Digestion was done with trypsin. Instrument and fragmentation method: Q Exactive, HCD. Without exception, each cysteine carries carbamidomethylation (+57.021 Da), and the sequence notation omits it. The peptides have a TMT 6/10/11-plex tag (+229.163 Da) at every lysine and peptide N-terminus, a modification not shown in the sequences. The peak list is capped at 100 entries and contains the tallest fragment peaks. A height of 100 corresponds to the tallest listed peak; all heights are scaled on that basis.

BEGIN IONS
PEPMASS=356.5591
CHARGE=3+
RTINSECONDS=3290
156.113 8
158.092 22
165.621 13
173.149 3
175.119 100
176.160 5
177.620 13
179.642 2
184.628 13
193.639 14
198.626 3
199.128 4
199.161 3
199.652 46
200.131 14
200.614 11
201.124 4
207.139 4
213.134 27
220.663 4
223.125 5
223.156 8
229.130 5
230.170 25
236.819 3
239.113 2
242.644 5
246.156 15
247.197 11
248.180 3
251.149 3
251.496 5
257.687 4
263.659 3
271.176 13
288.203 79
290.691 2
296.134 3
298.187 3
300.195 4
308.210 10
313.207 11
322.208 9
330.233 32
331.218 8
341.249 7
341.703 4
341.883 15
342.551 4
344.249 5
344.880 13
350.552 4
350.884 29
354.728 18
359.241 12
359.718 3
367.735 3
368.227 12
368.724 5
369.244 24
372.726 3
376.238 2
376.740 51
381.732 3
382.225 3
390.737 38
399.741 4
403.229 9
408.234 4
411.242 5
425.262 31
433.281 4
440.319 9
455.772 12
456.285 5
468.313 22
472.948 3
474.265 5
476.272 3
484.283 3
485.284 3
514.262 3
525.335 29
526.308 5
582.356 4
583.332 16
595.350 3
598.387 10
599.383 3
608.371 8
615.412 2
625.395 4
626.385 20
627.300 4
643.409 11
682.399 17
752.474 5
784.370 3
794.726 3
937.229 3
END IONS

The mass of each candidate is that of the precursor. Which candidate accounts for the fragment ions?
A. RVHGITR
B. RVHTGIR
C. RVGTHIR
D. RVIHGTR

Candidate C: RVGTHIR. Matching the b and y ions to the spectrum gives 5 for A, 7 for B, 13 for C and 5 for D.

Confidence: confident
Identified fragments: 175.119 (y1), 288.203 (y2), 425.262 (y3), 213.134 (y3(2+)), 526.308 (y4), 263.659 (y4(2+)), 583.332 (y5), 682.399 (y6), 341.703 (y6(2+)), 193.639 (b1(2+)), 643.409 (b4), 322.208 (b4(2+)), 390.737 (b5(2+)), 158.092 (y1-17), 271.176 (y2-17), 408.234 (y3-17), 468.313 (b2-17), 525.335 (b3-17), 625.395 (b4-18), 626.385 (b4-17), 381.732 (b5-18(2+)), 382.225 (b5-17(2+)), 615.412 (a4), 350.552 (parent-18(3+)), 350.884 (parent-17(3+)), 223.156 (int HI-28), 239.113 (int TH), 251.149 (int HI), 296.134 (int GTH), 230.170 (whole tag)